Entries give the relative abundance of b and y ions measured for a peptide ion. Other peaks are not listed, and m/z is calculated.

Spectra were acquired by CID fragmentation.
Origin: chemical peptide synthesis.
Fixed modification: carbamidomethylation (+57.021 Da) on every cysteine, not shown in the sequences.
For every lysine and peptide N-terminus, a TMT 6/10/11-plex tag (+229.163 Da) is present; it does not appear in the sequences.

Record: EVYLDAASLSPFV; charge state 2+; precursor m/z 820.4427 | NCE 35
265.15 4 y2
362.21 48 y3
449.24 60 y4
458.28 2 b2
562.32 4 y5
621.34 3 b3
649.36 17 y6
720.39 4 y7
734.43 3 b4
791.43 3 y8
849.46 3 b5
906.46 2 y9
920.49 5 b6
991.53 28 b7
1019.54 2 y10
1078.56 9 b8
1182.60 2 y11
1191.65 95 b9
1278.68 100 b10

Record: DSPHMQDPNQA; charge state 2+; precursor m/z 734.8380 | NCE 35
332.16 1 y3
345.20 14 b1
429.21 19 y4
432.23 6 b2
463.22 3 b6^2
470.70 1 y8^2
519.23 2 y9^2
520.74 20 b7^2
529.28 2 b3
544.24 8 y5
562.74 3 y10^2
569.26 7 b8^2
626.28 22 b9^2
666.34 19 b4
672.29 17 y6
690.31 100 b10^2
797.38 13 b5
803.34 5 y7
925.44 25 b6
940.39 2 y8
1037.45 4 y9
1040.47 64 b7
1124.48 8 y10
1137.52 1 b8
1251.56 3 b9

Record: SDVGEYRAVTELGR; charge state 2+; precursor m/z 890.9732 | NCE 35
317.20 1 b1
345.22 11 y3
432.23 19 b2
518.77 1 b7^2
531.30 4 b3
532.80 6 y9^2
575.31 1 y5
588.32 4 b4
625.83 2 y11^2
654.34 2 b10^2
674.38 3 y6
675.36 100 y12^2
717.36 19 b5
718.86 10 b11^2
732.88 5 y13^2
745.42 10 y7
775.41 6 b12^2
803.92 16 b13^2
880.42 1 b6
1036.53 3 b7
1064.58 11 y9
1193.63 4 y10
1206.63 2 b9
1250.65 1 y11
1307.68 1 b10
1349.72 7 y12
1436.72 8 b11
1606.83 4 b13